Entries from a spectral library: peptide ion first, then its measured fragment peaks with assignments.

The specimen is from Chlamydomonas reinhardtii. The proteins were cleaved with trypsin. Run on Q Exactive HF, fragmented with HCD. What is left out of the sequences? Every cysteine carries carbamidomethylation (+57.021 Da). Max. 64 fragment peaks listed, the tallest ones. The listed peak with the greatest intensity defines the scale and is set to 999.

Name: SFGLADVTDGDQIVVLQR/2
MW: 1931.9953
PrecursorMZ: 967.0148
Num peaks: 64
136.075 83
143.118 359 internal GL-CO
155.082 117
158.092 157 y1-NH3
159.076 97
169.097 146
171.113 318 internal GL
175.119 611 y1
185.093 119
185.130 95 internal LA
187.108 139 internal DV-CO
197.128 136
201.124 166 internal VT
203.067 158
207.113 698 a2
213.086 89
214.156 86 internal QI-CO
215.102 93 internal DV
215.139 115
226.118 137
227.104 106
231.061 193
235.108 631 b2
239.115 97
240.134 121
242.150 228 internal QI
248.088 177
258.109 104
272.172 232
284.124 108
286.151 137 y2-NH3
292.129 999 b3
303.178 192 y2
316.152 94 internal DVT
357.178 177 internal DQI
359.121 266
377.219 151
382.208 125
416.263 285 y3
437.167 98
458.243 88 b5-H2O
498.265 86
515.332 204 y4
544.357 215
555.241 88
614.401 188 y5
682.320 98
796.383 97
797.389 98
838.391 187
855.546 377 y7
931.417 87
987.501 103
1027.593 543 y9
1115.579 177
1142.612 255 y10
1243.663 545 y11
1246.617 189
1342.731 248 y12
1457.767 249 y13
1460.772 146
1461.749 111
1528.798 293 y14
1529.823 121
Match confidence: 99%

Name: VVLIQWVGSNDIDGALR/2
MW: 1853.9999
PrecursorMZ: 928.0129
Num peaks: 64
128.654 73
129.102 271
136.075 197
141.102 143
143.118 176
147.112 96
155.118 72
158.092 116 y1-NH3
159.077 97
159.092 93 imm(W)
169.097 166
171.149 395 a2
175.119 616 y1
183.112 82
183.149 104
185.165 80 internal VL-CO
197.128 133
199.144 999 b2
199.181 267 internal LI-CO
201.123 171
211.144 104
212.104 126
213.160 132 internal VL
215.139 90
226.119 105
227.102 104
227.176 168 internal LI
228.134 109
230.113 68
239.113 101
240.134 112
242.150 219 internal IQ
244.070 89
244.093 129 internal DGA
267.108 79
272.172 222
284.127 84
312.228 380 b3
329.128 83
355.234 135 internal LIQ
372.168 312
389.186 161
416.261 902 y4
427.294 96
451.787 91
458.193 85
473.213 76
501.208 140
527.297 95 internal IQWV
629.270 178
644.375 195 y6
738.055 76
759.402 87 y7
811.382 115
900.446 107
904.109 83
960.471 119 y9
998.729 92
1017.502 516 y10
1116.572 220 y11
1302.645 221 y12
1303.628 106
1414.697 111
1430.697 215 y13
Match confidence: 99%

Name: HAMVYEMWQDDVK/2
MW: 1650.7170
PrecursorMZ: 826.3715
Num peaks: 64
115.086 97
116.071 96
120.081 120
129.102 383 y1-H2O
129.110 67
130.065 62
130.086 253 y1-NH3
136.066 90
136.076 740 imm(Y)
136.087 184
143.081 78
147.113 344 y1
155.082 75
158.092 186
159.079 89
159.091 500 imm(W)
164.082 132
167.082 59
173.091 80
175.119 823
181.108 603 a2
198.088 69
201.124 82
209.103 999 b2
209.122 78
212.104 63
217.136 65
226.119 122
231.116 76 internal MV
246.181 221 y2
265.118 142 internal YE-CO
272.171 99
279.097 65
288.520 61
290.131 81 internal MW-CO
293.113 260 internal YE
296.105 107
310.982 69
315.144 77 internal WQ
318.126 78 internal MW
322.132 553 b3-H2O
328.252 60
334.140 95
340.144 258 b3
359.120 63 internal QDD
361.207 70 y3
390.197 71
392.181 90 internal VYE
411.217 69 a4
413.147 63
439.207 92 b4
537.632 64
545.198 94 internal WQDD
547.285 382
548.285 603
587.268 64 y5-NH3
747.342 63
804.373 89
808.361 184
809.341 121
862.369 96
998.459 117
1514.746 76
1525.518 70
Match confidence: 99%